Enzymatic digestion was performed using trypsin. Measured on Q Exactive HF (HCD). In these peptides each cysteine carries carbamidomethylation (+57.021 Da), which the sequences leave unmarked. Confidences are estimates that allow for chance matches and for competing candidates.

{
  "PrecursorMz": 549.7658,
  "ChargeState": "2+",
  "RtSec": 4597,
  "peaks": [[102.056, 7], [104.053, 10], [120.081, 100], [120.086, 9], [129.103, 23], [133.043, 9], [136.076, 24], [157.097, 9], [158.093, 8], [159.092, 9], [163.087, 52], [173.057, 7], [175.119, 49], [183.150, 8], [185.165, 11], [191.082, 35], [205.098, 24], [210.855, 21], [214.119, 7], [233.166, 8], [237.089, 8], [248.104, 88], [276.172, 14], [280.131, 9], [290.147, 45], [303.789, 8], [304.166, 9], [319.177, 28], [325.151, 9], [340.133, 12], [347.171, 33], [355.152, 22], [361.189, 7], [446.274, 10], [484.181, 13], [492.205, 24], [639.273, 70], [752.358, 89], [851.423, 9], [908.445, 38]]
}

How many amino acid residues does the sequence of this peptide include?
Residues: 9.

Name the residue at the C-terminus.
It is arginine (R).

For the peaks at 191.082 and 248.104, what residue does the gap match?
Taking the difference yields 57.022, in agreement with glycine (G), residue mass 57.021.

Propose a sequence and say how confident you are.
[Carbamyl]-FGVLFSDDR - fairly confident, 90%

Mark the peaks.
imm(F) (120.081) | internal GV-CO (129.103) | internal GV (157.097) | y1-NH3 (158.093) | a1 (163.087) | y1 (175.119) | b1 (191.082) | b2 (248.104) | y2 (290.147) | a3 (319.177) | b3 (347.171) | y4 (492.205) | y5 (639.273) | y6 (752.358) | y7 (851.423) | y8 (908.445)

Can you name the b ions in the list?
b1, b2 and b3.

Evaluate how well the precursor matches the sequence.
Against the calculated m/z of 549.7644, the error is +2.6 ppm.

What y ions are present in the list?
y1, y2, y4, y5, y6, y7 and y8.